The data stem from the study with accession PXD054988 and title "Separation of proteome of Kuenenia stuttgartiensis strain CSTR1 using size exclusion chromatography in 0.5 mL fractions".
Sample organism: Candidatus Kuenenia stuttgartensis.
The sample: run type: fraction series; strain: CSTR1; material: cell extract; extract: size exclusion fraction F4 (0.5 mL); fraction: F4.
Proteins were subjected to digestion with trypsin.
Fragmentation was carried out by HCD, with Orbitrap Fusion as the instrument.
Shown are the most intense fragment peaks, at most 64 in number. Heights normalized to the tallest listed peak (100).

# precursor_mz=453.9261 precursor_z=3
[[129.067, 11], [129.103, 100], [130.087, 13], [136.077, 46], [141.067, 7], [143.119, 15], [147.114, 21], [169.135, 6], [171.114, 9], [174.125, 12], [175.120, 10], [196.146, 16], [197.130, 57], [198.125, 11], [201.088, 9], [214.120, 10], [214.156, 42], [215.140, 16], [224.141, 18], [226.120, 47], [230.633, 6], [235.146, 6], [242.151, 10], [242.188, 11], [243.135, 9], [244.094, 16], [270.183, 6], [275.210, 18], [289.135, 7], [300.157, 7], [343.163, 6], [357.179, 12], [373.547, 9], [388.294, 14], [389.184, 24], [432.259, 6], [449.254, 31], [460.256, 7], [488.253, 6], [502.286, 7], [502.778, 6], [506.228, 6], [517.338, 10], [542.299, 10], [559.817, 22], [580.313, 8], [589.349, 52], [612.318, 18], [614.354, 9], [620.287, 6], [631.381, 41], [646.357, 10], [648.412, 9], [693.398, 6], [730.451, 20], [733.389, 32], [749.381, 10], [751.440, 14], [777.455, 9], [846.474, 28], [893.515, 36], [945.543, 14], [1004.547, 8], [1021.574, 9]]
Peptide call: QLPQYVNELKK [near certain]
Modified residues: none
Molecular formula: C62H102N16O18
Error: +0.5 ppm
Protein match: Deoxyhypusine synthase-like protein (dys-1, Q1Q3T5)
Organism: Kuenenia stuttgartiensis
Precursor neutral mass: 1358.756 Da
Peak labels: y1-H2O = 129.10, y1-NH3 = 130.09, Imm-Y = 136.08, y1 = 147.11, a2 = 214.16, b2-H2O = 224.14, b2 = 242.15, y2 = 275.21, internal VNE = 343.16, internal NEL = 357.18, y9^3 = 373.55, y3 = 388.29, internal PQY = 389.18, b4-H2O = 449.25, internal PQYV = 488.25, y8-H2O^2 = 502.29, y8-NH3^2 = 502.78, internal YVNE = 506.23, y4 = 517.34, y9^2 = 559.82, b5-H2O = 612.32, y5-NH3 = 614.35, y5 = 631.38, y6 = 730.45, y7 = 893.52, y8-NH3 = 1004.55, y8 = 1021.57